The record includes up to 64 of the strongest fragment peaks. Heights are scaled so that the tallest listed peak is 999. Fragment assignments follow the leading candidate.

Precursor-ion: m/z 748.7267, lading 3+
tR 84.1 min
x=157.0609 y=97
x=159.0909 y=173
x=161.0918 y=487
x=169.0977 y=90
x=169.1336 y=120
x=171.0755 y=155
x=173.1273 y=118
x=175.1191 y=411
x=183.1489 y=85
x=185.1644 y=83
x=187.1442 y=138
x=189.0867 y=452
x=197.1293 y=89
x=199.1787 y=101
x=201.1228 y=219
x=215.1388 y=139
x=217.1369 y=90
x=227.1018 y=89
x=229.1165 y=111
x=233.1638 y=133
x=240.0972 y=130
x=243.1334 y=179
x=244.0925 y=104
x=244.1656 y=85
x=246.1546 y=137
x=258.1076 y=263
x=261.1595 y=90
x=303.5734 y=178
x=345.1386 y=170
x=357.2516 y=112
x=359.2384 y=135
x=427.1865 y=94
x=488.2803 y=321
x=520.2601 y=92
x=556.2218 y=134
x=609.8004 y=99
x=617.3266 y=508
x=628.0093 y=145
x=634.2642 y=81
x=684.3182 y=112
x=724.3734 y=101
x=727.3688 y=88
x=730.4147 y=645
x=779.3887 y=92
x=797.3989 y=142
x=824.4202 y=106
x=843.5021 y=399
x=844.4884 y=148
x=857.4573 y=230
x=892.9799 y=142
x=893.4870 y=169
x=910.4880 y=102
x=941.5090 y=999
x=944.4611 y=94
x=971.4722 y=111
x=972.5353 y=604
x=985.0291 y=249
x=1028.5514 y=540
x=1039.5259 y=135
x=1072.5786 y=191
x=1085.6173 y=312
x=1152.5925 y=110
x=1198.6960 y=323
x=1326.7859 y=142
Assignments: 161.0918 [a2], 169.0977 [int. PA], 171.0755 [b2-H2O], 175.1191 [y1], 189.0867 [b2], 215.1388 [int. IE-CO], 243.1334 [int. IE], 246.1546 [y2], 258.1076 [b3-H2O], 345.1386 [b4-H2O], 359.2384 [y3], 488.2803 [y4], 556.2218 [int. PAEEE], 617.3266 [y5], 684.3182 [int. PAEEEK], 730.4147 [y6], 843.5021 [y7], 857.4573 [y14++], 892.9799 [y15++], 893.4870 [y15++ isotope], 941.5090 [y16++], 972.5353 [y8], 985.0291 [y17++], 1028.5514 [y18++], 1085.6173 [y9], 1198.6960 [y10], 1326.7859 [y11]
Candidate sequences:
#1 TSSSPAEEEKLIEILEELAR, probability 0.99
PTMs: none
Molecular formula: C96H162N24O37
Precursor error: +2.2 ppm
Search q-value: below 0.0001
Precursor neutral mass: 2243.158 Da
Residues whose order the peaks leave open: T1-S2

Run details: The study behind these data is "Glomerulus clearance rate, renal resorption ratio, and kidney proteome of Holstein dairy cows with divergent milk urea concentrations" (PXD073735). The sample under study is from Bos taurus. The digestion used trypsin. Instrument = Q Exactive HF.